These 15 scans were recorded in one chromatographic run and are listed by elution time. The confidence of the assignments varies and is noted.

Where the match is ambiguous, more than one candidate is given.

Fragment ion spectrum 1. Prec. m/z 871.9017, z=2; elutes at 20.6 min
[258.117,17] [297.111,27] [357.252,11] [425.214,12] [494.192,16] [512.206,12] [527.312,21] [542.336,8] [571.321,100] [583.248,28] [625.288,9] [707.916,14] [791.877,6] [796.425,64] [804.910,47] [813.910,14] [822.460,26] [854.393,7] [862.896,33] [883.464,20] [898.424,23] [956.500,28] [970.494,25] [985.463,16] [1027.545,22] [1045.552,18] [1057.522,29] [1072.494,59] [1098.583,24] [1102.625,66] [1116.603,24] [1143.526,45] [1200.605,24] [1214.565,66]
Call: QGQSQAASSSSVTS[Phospho]PIK [0.70]; or QGQSQAASSSSVT[Phospho]SPIK [0.15]
Organism: Homo sapiens
Assigned peaks under the best match:
- 1214.565: y12+
- 1072.494: y10+
- 1143.526: y11+
- 862.896: precursor-H2O++
- 583.248: b6-NH3+
- 1116.603: y12-H3PO4+
- 898.424: y8+
- 527.312: y5-H3PO4+
- 1045.552: y11-H3PO4+
- 985.463: y9+
- 512.206: b5-NH3+
- 357.252: y3+
- 625.288: y5+

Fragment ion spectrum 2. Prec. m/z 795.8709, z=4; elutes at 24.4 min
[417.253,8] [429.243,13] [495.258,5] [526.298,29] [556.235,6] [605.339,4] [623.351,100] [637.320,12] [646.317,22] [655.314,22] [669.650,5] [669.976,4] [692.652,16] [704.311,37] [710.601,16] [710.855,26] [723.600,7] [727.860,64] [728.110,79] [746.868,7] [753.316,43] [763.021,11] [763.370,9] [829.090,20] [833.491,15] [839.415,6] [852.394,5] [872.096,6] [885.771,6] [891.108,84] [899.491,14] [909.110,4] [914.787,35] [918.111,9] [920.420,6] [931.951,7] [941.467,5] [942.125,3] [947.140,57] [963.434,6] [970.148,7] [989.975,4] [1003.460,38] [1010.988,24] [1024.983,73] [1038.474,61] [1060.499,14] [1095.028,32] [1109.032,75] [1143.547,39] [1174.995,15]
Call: SSS[Phospho]PAGETEGDREPQARPGEGTAPLPPPGQK [0.50]; or SS[Phospho]SPAGETEGDREPQARPGEGTAPLPPPGQK [0.15]; or S[Phospho]SSPAGETEGDREPQARPGEGTAPLPPPGQK [0.10]; or SSSPAGET[Phospho]EGDREPQARPGEGTAPLPPPGQK [0.10]
Organism: Homo sapiens
Assigned peaks under the best match:
- 623.351: y6+
- 891.108: y26+++
- 947.140: y28+++
- 914.787: y27+++
- 526.298: y5+
- 710.855: y28++++ M+1
- 829.090: y24+++
- 710.601: y28++++
- 833.491: y8+
- 899.491: y18++
- 429.243: y4+
- 417.253: y8++
- 872.096: y25+++

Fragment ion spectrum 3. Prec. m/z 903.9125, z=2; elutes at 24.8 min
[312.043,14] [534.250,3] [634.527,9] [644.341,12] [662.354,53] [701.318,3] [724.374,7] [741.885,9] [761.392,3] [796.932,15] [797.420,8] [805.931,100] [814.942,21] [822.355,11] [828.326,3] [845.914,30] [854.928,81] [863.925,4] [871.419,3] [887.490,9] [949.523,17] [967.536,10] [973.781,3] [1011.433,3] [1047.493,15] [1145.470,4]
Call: RGS[Phospho]VSSVS[Phospho]PKPPSSFK [0.20]; or RGSVS[Phospho]SVS[Phospho]PKPPSSFK [0.15]; or RGSVSS[Phospho]VS[Phospho]PKPPSSFK [0.15]
Assigned peaks under the best match:
- 854.928: precursor-H3PO4++
- 662.354: y6+
- 1047.493: b10-H3PO4+
- 644.341: y6-H2O+
- 822.355: b8-H3PO4+
- 887.490: y8+
- 1145.470: b10+

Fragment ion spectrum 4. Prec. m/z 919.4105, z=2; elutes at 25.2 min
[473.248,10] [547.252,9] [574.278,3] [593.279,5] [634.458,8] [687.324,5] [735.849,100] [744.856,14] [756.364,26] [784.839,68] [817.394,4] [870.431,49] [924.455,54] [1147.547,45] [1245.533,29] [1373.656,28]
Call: TPAPPEPGS[Phospho]PAPGEGPSGR [0.90]
Mods: phosphorylation on S9; Organism: Homo sapiens
Assigned peaks:
- 735.849: y16-H3PO4++
- 784.839: y16++
- 924.455: y10+
- 870.431: precursor-H3PO4++
- 1147.547: y13-H3PO4+
- 1245.533: y13+
- 1373.656: y15-H3PO4+
- 756.364: y8+
- 473.248: y5+
- 687.324: y15-H3PO4++
- 574.278: y13-H3PO4++

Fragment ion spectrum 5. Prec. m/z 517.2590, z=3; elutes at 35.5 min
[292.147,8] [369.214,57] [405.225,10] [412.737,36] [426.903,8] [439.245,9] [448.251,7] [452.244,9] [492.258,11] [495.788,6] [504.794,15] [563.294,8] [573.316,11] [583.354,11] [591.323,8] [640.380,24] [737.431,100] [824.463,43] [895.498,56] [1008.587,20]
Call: SS[Phospho]SSLLASPGHISVK [0.30]; or SSS[Phospho]SLLASPGHISVK [0.25]; or S[Phospho]SSSLLASPGHISVK [0.20]; or SSSS[Phospho]LLASPGHISVK [0.10]
Organism: Homo sapiens
Assigned peaks under the best match:
- 737.431: y7+
- 369.214: y7++
- 895.498: y9+
- 824.463: y8+
- 412.737: y8++
- 640.380: y6+
- 1008.587: y10+
- 504.794: y10++
- 583.354: y5+
- 492.258: PGHIS internal
- 405.225: PGHI internal
- 439.245: y9-H2O++
- 591.323: PGHISV internal
- 448.251: y9++
- 495.788: y10-H2O++

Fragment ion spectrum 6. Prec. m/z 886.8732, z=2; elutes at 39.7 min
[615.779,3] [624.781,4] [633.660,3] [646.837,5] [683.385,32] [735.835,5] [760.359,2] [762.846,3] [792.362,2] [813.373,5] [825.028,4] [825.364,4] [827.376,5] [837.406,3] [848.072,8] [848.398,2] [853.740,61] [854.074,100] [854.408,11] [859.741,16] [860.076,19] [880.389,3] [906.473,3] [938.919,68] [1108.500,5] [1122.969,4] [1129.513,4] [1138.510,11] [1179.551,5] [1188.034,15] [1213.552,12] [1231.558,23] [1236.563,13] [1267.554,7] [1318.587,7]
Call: VS[Phospho]STSPSTGEHELSAGF [0.15]; or VSSTS[Phospho]PSTGEHELSAGF [0.15]; or VSST[Phospho]SPSTGEHELSAGF [0.15]; or VSS[Phospho]TSPSTGEHELSAGF [0.15]
Assigned peaks under the best match:
- 1231.558: y12+
- 1213.552: y12-H2O+
- 1318.587: y13+
- 760.359: y7+

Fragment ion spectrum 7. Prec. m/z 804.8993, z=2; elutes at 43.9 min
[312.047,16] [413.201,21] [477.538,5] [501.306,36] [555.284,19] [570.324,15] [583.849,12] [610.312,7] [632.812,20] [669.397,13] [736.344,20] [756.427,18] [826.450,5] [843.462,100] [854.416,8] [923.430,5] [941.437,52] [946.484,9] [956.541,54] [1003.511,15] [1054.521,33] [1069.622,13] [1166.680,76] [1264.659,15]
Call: AASDPLLSSVS[Phospho]PAVSK [0.98]
Mods: phosphorylation on S11; Organism: Homo sapiens
Assigned peaks:
- 843.462: y9-H3PO4+
- 1166.680: y12-H3PO4+
- 956.541: y10-H3PO4+
- 941.437: y9+
- 501.306: y5+
- 1054.521: y10+
- 413.201: SDPL internal
- 555.284: b6+
- 756.427: y8-H3PO4+
- 1264.659: y12+
- 570.324: y6-H3PO4+
- 669.397: y7-H3PO4+
- 1069.622: y11-H3PO4+
- 583.849: y12-H3PO4++
- 923.430: y9-H2O+

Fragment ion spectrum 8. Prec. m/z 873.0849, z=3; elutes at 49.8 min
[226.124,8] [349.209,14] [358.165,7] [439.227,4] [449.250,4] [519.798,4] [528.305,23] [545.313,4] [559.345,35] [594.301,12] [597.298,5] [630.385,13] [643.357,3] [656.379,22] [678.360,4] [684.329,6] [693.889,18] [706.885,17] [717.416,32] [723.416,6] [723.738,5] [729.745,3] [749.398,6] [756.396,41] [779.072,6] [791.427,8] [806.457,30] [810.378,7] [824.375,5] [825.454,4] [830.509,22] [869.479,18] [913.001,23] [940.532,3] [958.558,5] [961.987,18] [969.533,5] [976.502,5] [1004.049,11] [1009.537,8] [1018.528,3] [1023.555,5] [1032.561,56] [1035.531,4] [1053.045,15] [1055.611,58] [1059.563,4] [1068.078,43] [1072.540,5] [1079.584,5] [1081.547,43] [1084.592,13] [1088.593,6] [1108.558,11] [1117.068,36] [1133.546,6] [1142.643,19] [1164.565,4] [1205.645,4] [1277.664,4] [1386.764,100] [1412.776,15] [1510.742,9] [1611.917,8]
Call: TGQAGS[Phospho]LSGS[Phospho]PKPFSPQLSAPITTK [0.98]
Mods: phosphorylation on S6 and phosphorylation on S10; Organism: Homo sapiens
Assigned peaks:
- 1386.764: y13+
- 1055.611: y10+
- 1081.547: y21-H3PO4++
- 1117.068: y22-H3PO4++
- 559.345: y5+
- 717.416: y7+
- 806.457: y15++
- 528.305: y10++
- 913.001: y18-H3PO4++
- 1142.643: y11+
- 961.987: y18++
- 869.479: y17-H3PO4++
- 693.889: y13++
- 1053.045: y20-H3PO4++
- 349.209: y3+
- 630.385: y6+
- 1611.917: y15+
- 684.329: b8-H3PO4+
- 597.298: b7-H3PO4+
- 969.533: y19-H3PO4++
- 958.558: y9+
- 519.798: y10-NH3++
- 1018.528: y19++

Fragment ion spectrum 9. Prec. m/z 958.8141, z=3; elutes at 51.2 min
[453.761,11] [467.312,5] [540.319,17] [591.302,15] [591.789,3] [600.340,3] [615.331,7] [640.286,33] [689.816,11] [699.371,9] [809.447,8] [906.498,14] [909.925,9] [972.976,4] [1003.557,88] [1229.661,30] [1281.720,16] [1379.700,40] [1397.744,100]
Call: RKT[Phospho]VS[Phospho]FSAIEVVPAPEPPPATPPQAK [0.35]; or RKT[Phospho]VSFS[Phospho]AIEVVPAPEPPPATPPQAK [0.30]; or RKTVS[Phospho]FS[Phospho]AIEVVPAPEPPPATPPQAK [0.25]
Organism: Homo sapiens
Assigned peaks under the best match:
- 1397.744: y14+
- 1003.557: y10+
- 1379.700: b12-H3PO4+
- 640.286: b10++
- 1229.661: y12+
- 540.319: y5+
- 906.498: y9+
- 453.761: y9++
- 689.816: b11++
- 699.371: y14++
- 809.447: y8+
- 615.331: y12++
- 467.312: b4-H3PO4+

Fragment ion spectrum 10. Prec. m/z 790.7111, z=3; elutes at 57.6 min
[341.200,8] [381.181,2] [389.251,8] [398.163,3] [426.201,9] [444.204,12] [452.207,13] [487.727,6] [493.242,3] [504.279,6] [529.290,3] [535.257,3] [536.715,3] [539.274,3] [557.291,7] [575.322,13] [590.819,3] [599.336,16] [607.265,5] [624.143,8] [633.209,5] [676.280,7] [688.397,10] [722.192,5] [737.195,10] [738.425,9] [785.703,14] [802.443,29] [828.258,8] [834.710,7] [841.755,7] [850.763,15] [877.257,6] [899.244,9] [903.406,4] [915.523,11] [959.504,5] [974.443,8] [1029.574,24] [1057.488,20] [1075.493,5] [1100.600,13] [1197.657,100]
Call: TRT[Phospho]PAS[Phospho]INATPANINLADLTR [0.70]; or T[Phospho]RTPAS[Phospho]INATPANINLADLTR [0.20]; or T[Phospho]RT[Phospho]PASINATPANINLADLTR [0.05]
Organism: Homo sapiens
Assigned peaks under the best match:
- 1197.657: y11+
- 802.443: y7+
- 1029.574: y9+
- 599.336: y11++
- 452.207: b8-H3PO4++
- 1100.600: y10+
- 575.322: y5+
- 915.523: y8+
- 688.397: y6+
- 389.251: y3+
- 974.443: b9-H3PO4+
- 676.280: b6-H3PO4+
- 487.727: b9-H3PO4++
- 504.279: y4+
- 1075.493: b10-H3PO4+
- 607.265: b5+
- 903.406: b8-H3PO4+
- 536.715: b9++
- 590.819: y11-NH3++

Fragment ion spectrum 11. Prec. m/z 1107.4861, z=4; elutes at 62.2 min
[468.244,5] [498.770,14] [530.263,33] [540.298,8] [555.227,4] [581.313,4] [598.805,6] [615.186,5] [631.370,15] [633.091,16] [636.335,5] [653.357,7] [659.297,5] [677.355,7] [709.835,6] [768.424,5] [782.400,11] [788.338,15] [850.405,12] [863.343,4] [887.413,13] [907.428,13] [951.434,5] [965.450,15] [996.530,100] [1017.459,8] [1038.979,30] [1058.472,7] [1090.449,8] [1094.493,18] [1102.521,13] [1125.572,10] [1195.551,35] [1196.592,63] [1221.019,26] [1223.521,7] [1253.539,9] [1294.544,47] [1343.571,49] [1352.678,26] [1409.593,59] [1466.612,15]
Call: LSNPQIEWQNSTIDS[Phospho]EDGEQFDNMTDGVAEPMHGSLAGVK [0.65]; or LSNPQIEWQNS[Phospho]TIDSEDGEQFDNMTDGVAEPMHGSLAGVK [0.15]; or LSNPQIEWQNST[Phospho]IDSEDGEQFDNMTDGVAEPMHGSLAGVK [0.10]
Organism: Homo sapiens
Assigned peaks under the best match:
- 996.530: y10+
- 1196.592: y12+
- 1409.593: y38+++
- 1195.551: y23++
- 1352.678: y14+
- 631.370: y7+
- 498.770: y10++
- 1102.521: y21++
- 907.428: y18++
- 850.405: y17++
- 782.400: b7+
- 1125.572: y11+
- 653.357: b6+
- 598.805: y12++
- 768.424: y8+
- 951.434: b8-NH3+
- 468.244: PQIE internal
- 636.335: b6-NH3+

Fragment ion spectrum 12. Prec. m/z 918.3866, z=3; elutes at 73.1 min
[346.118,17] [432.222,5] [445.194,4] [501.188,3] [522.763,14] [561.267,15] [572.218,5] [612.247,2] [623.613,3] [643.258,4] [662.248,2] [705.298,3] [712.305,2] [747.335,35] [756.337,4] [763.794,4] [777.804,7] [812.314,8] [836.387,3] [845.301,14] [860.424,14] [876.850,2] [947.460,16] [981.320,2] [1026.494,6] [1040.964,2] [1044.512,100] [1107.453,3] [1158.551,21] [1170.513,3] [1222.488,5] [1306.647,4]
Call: TEDVMFISDNES[Phospho]FNPSLWEEQR [0.45]; or TEDVMFIS[Phospho]DNESFNPSLWEEQR [0.45]
Organism: Homo sapiens
Assigned peaks under the best match:
- 1044.512: y8+
- 747.335: y5+
- 1158.551: y9+
- 947.460: y7+
- 561.267: y4+
- 522.763: y8++
- 860.424: y6+
- 1026.494: y8-H2O+
- 432.222: y3+
- 445.194: b4+
- 705.298: b6-H2O+
- 836.387: b7+

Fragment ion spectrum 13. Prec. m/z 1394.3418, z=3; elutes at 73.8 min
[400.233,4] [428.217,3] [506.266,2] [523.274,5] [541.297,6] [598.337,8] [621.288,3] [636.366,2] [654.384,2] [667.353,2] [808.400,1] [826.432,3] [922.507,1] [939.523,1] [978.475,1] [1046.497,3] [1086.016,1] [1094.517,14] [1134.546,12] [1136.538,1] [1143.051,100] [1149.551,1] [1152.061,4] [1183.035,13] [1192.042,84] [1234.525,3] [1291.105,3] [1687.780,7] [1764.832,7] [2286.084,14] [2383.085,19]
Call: EALNIIGDISTSTVSTPVPPPVDDTWLQSASSHS[Phospho]PTPQR [0.70]; or EALNIIGDISTSTVSTPVPPPVDDTWLQSASS[Phospho]HSPTPQR [0.05]; or EALNIIGDISTSTVSTPVPPPVDDTWLQSAS[Phospho]SHSPTPQR [0.05]
Organism: Homo sapiens
Assigned peaks under the best match:
- 1143.051: y21-H3PO4++
- 1192.042: y21++
- 2383.085: y21+
- 1094.517: y20-H3PO4++
- 1183.035: y21-H2O++
- 598.337: y5+
- 541.297: b5+
- 400.233: y3+
- 428.217: b4+
- 621.288: PPPVDD internal
- 1234.525: y11+
- 826.432: b8+
- 506.266: PPPVD internal
- 654.384: b6+
- 667.353: y6-H3PO4+
- 636.366: b6-H2O+
- 1136.538: y11-H3PO4+
- 978.475: y9-H3PO4+
- 939.523: b9+

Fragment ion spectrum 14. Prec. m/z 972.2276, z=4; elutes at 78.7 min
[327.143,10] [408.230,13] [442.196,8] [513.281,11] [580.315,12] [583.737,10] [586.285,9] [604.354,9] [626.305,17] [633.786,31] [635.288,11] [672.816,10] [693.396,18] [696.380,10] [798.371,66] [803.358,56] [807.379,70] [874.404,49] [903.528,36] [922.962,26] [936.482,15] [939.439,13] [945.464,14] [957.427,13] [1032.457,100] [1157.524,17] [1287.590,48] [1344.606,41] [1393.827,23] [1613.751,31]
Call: EGSAAPLPLY[Phospho]TSPSLPNITLGLPATGPSAGTAGQQDAER [0.35]; or EGSAAPLPLYTS[Phospho]PSLPNITLGLPATGPSAGTAGQQDAER [0.15]
Assigned peaks under the best match:
- 1032.457: y10+
- 807.379: y17++
- 798.371: y17-H2O++
- 803.358: y7+
- 874.404: y8+
- 1287.590: y13+
- 1344.606: y14+
- 1613.751: y17+
- 626.305: b7+
- 957.427: y9-H2O+
- 635.288: y13-H2O++
- 672.816: y14++

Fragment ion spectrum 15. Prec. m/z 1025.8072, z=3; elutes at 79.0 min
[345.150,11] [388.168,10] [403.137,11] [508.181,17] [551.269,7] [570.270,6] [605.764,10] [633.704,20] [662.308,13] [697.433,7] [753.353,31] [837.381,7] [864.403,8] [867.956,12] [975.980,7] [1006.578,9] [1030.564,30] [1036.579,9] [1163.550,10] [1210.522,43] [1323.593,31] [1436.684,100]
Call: C[Carbamidomethyl]LADGADEHLQLISLC[Carbamidomethyl]ATVMQQLSQNC[Carbamidomethyl] [0.60]
Assigned peaks:
- 1436.684: b13+
- 1210.522: b11+
- 1323.593: b12+
- 753.353: b14-H2O++
- 508.181: y4+
- 662.308: b12++
- 403.137: y3-H2O+
- 388.168: MQQ internal
- 605.764: b11++

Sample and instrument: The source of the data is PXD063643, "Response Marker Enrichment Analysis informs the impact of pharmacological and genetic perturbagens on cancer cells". The sample under study is from Homo sapiens. This study builds and validates an enrichment method, Response Marker Enrichment Analysis, for inferring the effects of drugs on cancer cells from proteomics data. In this phosphoproteomics set, three acute myeloid leukaemia cell lines (P31/FUJ, MV4-11, HL-60) were treated with cytarabine for 2, 6 or 24 hours or left as controls, in triplicate, to build compound activity marker signatures. Experimental condition: strain: MV4-11; material: acute myeloid leukaemia cell line cells; health: acute myeloid leukaemia; extract: phosphopeptide enrichment (TiO2). Proteins were subjected to digestion with trypsin. Instrument: Q Exactive.